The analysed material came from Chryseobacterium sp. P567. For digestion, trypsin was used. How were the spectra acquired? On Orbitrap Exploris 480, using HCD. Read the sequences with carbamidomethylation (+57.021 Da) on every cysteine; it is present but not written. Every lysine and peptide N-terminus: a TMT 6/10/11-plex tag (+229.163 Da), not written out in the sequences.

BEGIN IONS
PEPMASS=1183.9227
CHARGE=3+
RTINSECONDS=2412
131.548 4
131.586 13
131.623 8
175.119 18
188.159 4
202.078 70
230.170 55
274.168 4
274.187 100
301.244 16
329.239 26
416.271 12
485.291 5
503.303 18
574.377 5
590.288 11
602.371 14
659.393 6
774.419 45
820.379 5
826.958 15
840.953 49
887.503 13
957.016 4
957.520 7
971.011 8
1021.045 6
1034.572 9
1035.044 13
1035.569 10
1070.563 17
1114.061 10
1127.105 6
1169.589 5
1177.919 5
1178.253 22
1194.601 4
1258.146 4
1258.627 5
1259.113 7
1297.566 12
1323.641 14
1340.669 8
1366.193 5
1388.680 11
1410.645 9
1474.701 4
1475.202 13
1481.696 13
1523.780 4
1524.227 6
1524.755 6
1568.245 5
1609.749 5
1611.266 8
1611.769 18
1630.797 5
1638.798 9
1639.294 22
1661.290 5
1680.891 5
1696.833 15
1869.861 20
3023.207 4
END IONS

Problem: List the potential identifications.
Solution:
1. VSSVGDIFCEKPYQALDFSQTESNDVR - firm

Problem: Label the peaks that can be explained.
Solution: 175.119 y(1) | 274.187 y(2) | 590.288 y(5) | 820.379 y(7) | 1297.566 y(11) | 1410.645 y(12) | 1481.696 y(13) | 1609.749 y(14) | 1869.861 y(16) | 1114.061 y(17)^2+ | 1388.680 y(21)^2+ | 1474.701 y(23)^2+ | 1611.266 y(26)^2+ | 329.239 b(1) | 416.271 b(2) | 503.303 b(3) | 602.371 b(4) | 659.393 b(5) | 774.419 b(6) | 887.503 b(7) | 1034.572 b(8) | 1194.601 b(9) | 1323.641 b(10) | 1680.891 b(11) | 840.953 b(11)^2+ | 971.011 b(13)^2+ | 1035.044 b(14)^2+ | 1070.563 b(15)^2+ | 1127.105 b(16)^2+ | 1258.146 b(18)^2+ | 1638.798 b(25)^2+ | 1169.589 y(18)-H2O^2+ | 485.291 b(3)-H2O | 301.244 a(1) | 574.377 a(4) | 1177.919 prec-H2O^3+ | 1178.253 prec-NH3^3+ | 230.170 intact tag | 1035.569 b(8) 13C | 1475.202 y(23)^2+ 13C | 1611.769 y(26)^2+ 13C | 1639.294 b(25)^2+ 13C

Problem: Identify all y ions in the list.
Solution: y1, y2, y5, y7, y11, y12, y13, y14, y16, y17, y21, y23 and y26.

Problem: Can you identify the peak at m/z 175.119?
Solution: m/z 175.119 is identified as y(1), representing the last residue (R), charge 1+.

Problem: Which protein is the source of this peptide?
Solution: Chorismate synthase (aroC, A0A411DKH2, Chryseobacterium indologenes), residues 153 to 179.

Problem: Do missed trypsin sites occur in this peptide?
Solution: No missed cleavages.